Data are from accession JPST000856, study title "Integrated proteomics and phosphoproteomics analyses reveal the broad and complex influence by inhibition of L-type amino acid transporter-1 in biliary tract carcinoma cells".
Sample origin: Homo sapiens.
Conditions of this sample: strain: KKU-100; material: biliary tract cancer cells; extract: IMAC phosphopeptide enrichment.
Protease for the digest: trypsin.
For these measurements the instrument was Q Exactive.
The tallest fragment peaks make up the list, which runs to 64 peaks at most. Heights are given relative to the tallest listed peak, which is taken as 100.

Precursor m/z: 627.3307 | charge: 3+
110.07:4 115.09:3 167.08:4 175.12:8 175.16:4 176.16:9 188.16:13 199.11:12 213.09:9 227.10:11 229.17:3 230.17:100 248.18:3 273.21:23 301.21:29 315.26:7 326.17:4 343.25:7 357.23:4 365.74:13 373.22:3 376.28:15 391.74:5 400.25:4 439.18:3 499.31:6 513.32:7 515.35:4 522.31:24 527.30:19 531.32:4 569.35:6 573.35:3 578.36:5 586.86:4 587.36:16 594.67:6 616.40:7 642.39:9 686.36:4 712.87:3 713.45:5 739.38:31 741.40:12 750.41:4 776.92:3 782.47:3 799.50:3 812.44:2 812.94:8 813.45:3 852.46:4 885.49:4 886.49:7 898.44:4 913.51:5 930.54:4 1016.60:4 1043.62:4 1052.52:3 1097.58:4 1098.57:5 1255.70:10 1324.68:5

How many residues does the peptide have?
Length: 12 residues.

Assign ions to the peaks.
PT internal at 199.11, PD internal at 213.09, PE internal at 227.10, cleaved tag at 230.17, a1 at 273.21, b1 at 301.21, PDL internal at 326.17, y4-NH3++ at 357.23, y4++ at 365.74, y1 at 376.28, y5-H3PO4++ at 400.25, PEPD internal at 439.18, a3 at 499.31, y2-NH3 at 515.35, y7-H3PO4++ at 522.31, b3 at 527.30, precursor-H3PO4+++ at 594.67, y3-NH3 at 616.40, y4-NH3 at 713.45, b5 at 739.38, y11-H3PO4++ at 741.40, y5-H3PO4 at 799.50, b6 at 852.46, y6-H3PO4 at 930.54, y7-H3PO4 at 1043.62, b8-H3PO4 at 1052.52, y9-H3PO4 at 1255.70

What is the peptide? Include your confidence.
1. (+229.16)-APEPDLMS(+79.97)PTRK(+229.16)	high, 99%

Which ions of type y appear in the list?
y1 and y4.

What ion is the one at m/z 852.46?
The ion at m/z 852.46 is b6, corresponding to the first 6 residues (APEPDL), charge 1+.

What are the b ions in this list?
b1, b3, b5 and b6.

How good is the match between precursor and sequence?
The expected m/z is 627.3300, making the error +1.2 ppm.